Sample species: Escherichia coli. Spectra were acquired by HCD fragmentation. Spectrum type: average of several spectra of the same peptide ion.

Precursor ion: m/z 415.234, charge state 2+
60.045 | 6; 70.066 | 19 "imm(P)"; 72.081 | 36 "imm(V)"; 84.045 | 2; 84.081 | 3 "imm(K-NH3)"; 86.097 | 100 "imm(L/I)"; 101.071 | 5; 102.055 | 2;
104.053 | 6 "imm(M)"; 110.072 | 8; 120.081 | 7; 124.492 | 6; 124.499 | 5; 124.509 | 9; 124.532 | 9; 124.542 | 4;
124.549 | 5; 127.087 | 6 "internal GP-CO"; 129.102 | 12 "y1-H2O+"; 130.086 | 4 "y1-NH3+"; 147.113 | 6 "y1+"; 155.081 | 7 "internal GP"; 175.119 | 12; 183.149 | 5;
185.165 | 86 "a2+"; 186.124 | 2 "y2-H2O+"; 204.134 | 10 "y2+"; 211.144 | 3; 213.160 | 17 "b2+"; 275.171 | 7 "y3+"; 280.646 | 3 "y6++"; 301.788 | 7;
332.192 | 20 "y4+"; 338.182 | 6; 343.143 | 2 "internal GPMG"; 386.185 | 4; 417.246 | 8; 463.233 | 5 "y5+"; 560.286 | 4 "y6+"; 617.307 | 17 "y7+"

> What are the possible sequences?
LVGPMGAGK
Match probability: 99%

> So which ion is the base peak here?
The ion imm(L/I) gives the peak at m/z 86.097; it corresponds to the immonium ion of leucine or isoleucine.

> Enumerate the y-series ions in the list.
y1, y2, y3, y4, y5, y6 and y7.

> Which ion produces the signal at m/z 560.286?
Peak m/z 560.286 -> y6+: the last 6 residues (PMGAGK), charge 1+.